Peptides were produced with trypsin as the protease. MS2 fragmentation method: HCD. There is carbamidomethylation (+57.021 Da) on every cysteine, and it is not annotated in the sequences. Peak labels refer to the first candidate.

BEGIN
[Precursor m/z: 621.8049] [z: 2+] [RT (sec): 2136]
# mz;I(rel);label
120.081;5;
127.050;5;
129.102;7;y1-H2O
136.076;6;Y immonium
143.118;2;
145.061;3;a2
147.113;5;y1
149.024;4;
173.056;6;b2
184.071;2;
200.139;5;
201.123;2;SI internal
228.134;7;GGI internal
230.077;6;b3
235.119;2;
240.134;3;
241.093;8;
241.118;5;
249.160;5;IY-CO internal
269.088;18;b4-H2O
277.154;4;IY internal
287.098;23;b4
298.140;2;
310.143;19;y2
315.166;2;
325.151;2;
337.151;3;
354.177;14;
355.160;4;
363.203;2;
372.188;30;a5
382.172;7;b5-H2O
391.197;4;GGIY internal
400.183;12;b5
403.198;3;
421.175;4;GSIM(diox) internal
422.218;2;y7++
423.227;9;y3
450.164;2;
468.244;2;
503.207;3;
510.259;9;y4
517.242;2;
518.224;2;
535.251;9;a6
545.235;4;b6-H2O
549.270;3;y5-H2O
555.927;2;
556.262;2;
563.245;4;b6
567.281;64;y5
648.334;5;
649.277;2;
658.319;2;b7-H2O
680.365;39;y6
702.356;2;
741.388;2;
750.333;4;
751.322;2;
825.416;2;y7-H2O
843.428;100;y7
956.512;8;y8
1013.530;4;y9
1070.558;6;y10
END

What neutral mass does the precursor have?
It is 1241.595 Da, since (m/z − 1.00728) × 2 gives that value.

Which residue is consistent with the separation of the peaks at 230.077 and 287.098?
The peaks are 57.021 apart, matching glycine (G) with residue mass 57.021.

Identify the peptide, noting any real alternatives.
1) GDGGIYIGSIM(diox)K: good

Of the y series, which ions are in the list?
y1, y2, y3, y4, y5, y6, y7, y8, y9 and y10.

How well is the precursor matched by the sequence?
The error is -0.8 ppm, given a calculated m/z of 621.8054.

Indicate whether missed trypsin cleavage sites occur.
No missed cleavages.

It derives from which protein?
Segment polarity protein dishevelled homolog DVL-3 (DVL3, Q92997), residues 272 to 283 (other genes whose proteins hold it: 3).